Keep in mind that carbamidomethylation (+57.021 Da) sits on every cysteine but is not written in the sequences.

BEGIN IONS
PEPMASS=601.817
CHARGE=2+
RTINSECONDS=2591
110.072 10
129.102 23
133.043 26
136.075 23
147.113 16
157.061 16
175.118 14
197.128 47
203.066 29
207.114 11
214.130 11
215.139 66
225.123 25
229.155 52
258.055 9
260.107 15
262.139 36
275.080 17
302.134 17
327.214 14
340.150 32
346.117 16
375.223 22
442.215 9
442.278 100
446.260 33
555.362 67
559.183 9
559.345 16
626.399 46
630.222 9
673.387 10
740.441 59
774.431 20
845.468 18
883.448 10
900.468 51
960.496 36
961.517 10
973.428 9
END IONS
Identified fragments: y1-H2O = 129.102; y1 = 147.113; a2 = 215.139; b2-H2O = 225.123; y2 = 262.139; b3-H2O = 340.150; y3 = 375.223; y4 = 446.260; y5 = 559.345; y6 = 673.387; y7 = 774.431; y8 = 845.468; y9 = 960.496
Proposed peptide: ELDATNIAIDK
Chance of being right: 0.99
Modified residues: none
Calculated mass: 1201.6190 Da
Explained intensity: 33%
Cleavages seen: 9 of 10
Source protein: Ephrin type-A receptor 3 (Epha3, O08680)
Neutral mass: 1201.619 Da
Order taken from the database: E1-L2

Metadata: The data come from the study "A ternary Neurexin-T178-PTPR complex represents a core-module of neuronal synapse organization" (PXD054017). Organisms in this study: Mus musculus and Rattus norvegicus. Multi-epitope affinity purifications with many antibodies against synaptic proteins, using solubilized mouse brain membranes, were analysed by label-free MS to map trans-synaptic protein networks; IgG and target-knockout APs serve as negative controls. Knockdown of the tetraspanin T178B in cultured neurons tested its role in the Neurexin-T178-PTPR core module. Proteins were proteolysed with trypsin.